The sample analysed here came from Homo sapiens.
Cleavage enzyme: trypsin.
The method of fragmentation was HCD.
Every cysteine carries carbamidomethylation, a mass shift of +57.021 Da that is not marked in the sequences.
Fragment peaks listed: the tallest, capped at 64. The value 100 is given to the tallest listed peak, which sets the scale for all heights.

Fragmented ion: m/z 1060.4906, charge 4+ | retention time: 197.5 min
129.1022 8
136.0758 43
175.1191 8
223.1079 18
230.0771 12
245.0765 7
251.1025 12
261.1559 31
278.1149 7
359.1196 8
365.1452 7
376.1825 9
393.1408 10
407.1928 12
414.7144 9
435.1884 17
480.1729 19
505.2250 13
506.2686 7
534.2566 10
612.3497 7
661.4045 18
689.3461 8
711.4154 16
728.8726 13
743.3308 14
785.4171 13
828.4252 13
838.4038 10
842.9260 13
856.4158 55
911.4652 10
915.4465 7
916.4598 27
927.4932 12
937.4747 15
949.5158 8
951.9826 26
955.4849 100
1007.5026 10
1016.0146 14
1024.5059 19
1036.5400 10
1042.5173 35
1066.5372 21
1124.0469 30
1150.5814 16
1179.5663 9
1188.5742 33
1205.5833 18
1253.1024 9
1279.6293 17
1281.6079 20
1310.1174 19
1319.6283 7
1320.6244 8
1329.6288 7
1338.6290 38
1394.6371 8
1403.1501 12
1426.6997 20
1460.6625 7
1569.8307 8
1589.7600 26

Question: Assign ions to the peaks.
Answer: 261.1559 is y(2), 376.1825 is y(3), 505.2250 is y(4), 689.3461 is y(6), 915.4465 is y(8), 728.8726 is y(13)++, 1569.8307 is y(14), 785.4171 is y(14)++, 842.9260 is y(15)++, 916.4598 is y(16)++, 951.9826 is y(17)++, 1016.0146 is y(18)++, 1066.5372 is y(19)++, 1124.0469 is y(20)++, 1188.5742 is y(21)++, 1253.1024 is y(22)++, 1281.6079 is y(23)++, 1310.1174 is y(24)++, 1338.6290 is y(25)++, 1403.1501 is y(26)++, 1460.6625 is y(27)++, 245.0765 is b(2), 743.3308 is b(6), 856.4158 is b(7), 955.4849 is b(8), 1042.5173 is b(9), 1205.5833 is b(10), 1319.6283 is b(11), 129.1022 is y(1)-H2O, 1007.5026 is y(18)-NH3++, 1179.5663 is y(21)-H2O++, 1329.6288 is y(25)-H2O++, 1394.6371 is y(26)-NH3++, 838.4038 is b(7)-H2O, 937.4747 is b(8)-H2O, 1024.5059 is b(9)-H2O, 828.4252 is a(7), 927.4932 is a(8), 223.1079 is internal SY-CO, 230.0771 is internal DN, 251.1025 is internal SY, 278.1149 is internal YN, 359.1196 is internal NDE, 365.1452 is internal SYN, 393.1408 is internal YND, 480.1729 is internal SYND, 136.0758 is imm. Y, 1320.6244 is b(11) M+1

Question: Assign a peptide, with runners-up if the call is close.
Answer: EDIRDNIVSYNDEGGGEEDTQAFDIGTLRNPEAIEDNK
Confidence: 0.99

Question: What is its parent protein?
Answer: Cadherin-6 (CDH6, P55285), residues 650 to 687.

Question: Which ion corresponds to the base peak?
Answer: At m/z 955.4849 the ion is b(8), which denotes the first 8 residues (EDIRDNIV), charge 1+.